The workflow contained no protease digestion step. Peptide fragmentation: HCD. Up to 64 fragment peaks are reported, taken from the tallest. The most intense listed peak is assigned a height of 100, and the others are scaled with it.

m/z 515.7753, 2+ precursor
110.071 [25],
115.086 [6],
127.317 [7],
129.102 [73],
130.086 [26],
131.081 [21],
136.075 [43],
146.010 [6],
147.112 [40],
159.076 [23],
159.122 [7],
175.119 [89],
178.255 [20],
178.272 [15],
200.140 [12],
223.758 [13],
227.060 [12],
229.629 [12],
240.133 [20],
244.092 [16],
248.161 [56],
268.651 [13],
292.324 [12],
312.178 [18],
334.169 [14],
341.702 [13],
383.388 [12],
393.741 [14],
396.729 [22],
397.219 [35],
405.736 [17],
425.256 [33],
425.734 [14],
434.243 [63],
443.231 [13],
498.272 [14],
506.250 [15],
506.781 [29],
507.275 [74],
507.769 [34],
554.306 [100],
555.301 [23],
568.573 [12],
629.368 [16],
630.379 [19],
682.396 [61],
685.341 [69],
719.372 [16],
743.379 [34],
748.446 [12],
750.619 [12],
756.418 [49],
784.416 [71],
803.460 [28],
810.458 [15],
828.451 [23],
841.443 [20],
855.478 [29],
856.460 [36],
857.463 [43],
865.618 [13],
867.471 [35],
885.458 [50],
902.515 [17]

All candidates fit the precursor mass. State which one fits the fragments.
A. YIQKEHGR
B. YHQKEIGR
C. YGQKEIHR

C.

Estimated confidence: near certain, 99%
Peak identities:
110.07: imm(H)
136.08: imm(Y)
175.12: y1
268.65: y4-H2O(2+)
312.18: y2
341.70: y5(2+)
396.73: y6-H2O(2+)
397.22: y6-NH3(2+)
405.74: y6(2+)
425.26: y3
425.73: y7-NH3(2+)
434.24: y7(2+)
554.31: y4
682.40: y5
719.37: b6
810.46: y6
867.47: y7